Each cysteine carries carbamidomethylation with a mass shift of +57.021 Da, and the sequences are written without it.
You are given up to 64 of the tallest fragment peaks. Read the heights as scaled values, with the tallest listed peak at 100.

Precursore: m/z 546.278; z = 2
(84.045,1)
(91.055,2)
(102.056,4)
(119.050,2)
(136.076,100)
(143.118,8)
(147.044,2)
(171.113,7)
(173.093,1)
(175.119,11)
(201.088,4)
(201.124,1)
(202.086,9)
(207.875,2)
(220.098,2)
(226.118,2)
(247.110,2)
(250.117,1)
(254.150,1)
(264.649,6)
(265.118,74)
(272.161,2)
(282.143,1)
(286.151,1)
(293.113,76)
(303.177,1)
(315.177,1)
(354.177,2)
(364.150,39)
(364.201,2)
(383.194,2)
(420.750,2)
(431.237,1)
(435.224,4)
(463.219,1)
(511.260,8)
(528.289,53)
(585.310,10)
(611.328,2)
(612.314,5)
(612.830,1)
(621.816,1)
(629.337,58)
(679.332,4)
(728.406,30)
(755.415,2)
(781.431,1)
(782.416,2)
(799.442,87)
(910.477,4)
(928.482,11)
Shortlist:
1. YEAVTPQQR [very strong, 99%]
Modifications: none
Elemental formula: C47H74N14O16
Matched intensity: 93%
Cleavages seen: 8 of 8
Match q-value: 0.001
Order taken from the database: none
Matched peaks: imm(E-18) = 84.045, imm(E) = 102.056, imm(Y) = 136.076, int. AV-28 = 143.118, int. AV = 171.113, int. EA-28 = 173.093, y1 = 175.119, int. EA = 201.088, int. VT = 201.124, int. PQ = 226.118, int. AVT-18 = 254.150, y4(2+) = 264.649, a2 = 265.118, int. AVT = 272.161, y2-17 = 286.151, b2 = 293.113, y2 = 303.177, int. PQQ = 354.177, b3 = 364.150, y3 = 431.237, a4 = 435.224, b4 = 463.219, y4-17 = 511.260, y4 = 528.289, y5-18 = 611.328, y5-17 = 612.314, y5 = 629.337, y6 = 728.406, y7-18 = 781.431, y7-17 = 782.416, y7 = 799.442, y8-18 = 910.477, y8 = 928.482

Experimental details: Digested with trypsin. MS instrument: Q Exactive HF | fragmentation: HCD.